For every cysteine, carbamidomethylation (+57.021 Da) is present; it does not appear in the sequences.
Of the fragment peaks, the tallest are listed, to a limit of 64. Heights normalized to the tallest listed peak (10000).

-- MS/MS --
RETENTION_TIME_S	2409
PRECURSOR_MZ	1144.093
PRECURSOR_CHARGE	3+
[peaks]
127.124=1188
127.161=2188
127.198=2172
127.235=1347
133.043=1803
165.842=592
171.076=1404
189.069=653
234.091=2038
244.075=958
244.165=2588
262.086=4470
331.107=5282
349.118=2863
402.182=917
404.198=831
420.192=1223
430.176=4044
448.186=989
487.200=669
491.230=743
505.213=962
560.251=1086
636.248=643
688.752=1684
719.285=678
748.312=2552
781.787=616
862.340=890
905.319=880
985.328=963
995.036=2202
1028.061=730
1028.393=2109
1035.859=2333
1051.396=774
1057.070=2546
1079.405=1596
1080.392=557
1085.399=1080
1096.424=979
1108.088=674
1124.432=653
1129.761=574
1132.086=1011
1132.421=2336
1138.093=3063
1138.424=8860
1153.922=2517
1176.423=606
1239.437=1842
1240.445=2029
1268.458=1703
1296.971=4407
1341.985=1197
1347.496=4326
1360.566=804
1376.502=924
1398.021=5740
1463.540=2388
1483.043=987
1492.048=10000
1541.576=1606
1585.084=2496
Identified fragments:
244.165	y2
404.198	y3
491.230	y4
748.312	y6
1079.405	y9
1239.437	y10
1376.502	y11
688.752	y11++
781.787	y13++
905.319	y15++
985.328	y16++
1035.859	y17++
1085.399	y18++
1153.922	y19++
1268.458	y22++
1296.971	y23++
1347.496	y24++
1398.021	y25++
1463.540	y26++
1492.048	y27++
1541.576	y28++
1028.061	y28+++
1585.084	y29++
1057.070	y29+++
262.086	b2
349.118	b3
448.186	b4
505.213	b5
636.248	b6
1124.432	b12
1360.566	b14
1096.424	b21++
1176.423	b22++
1341.985	b25++
1483.043	y27-H2O++
244.075	b2-H2O
331.107	b3-H2O
430.176	b4-H2O
487.200	b5-H2O
719.285	b7-H2O
133.043	a1
234.091	a2
420.192	a4
1138.093	p-H2O+++
1138.424	p-NH3+++
189.069	internal GM
1028.393	y28+++ iso1
1240.445	y10 iso1
Leading candidate: CTSVGMTTGGGN(deam)HVTCSCGEHCGCNPCSCPK
Estimated probability: 95%
Also possible: none
Bond coverage: 21 of 30 | Stretches of unproven order: C1-T2, G10-N12, S17-C18, G19-E20, G23-N25, P26-C27, P30-K31

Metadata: Sample conditions: material: tempeh; extract: SDS lysate, S-Trap tryptic peptides. The digesting enzyme was trypsin. Fragment spectra were generated by HCD and measured on Orbitrap Exploris 480.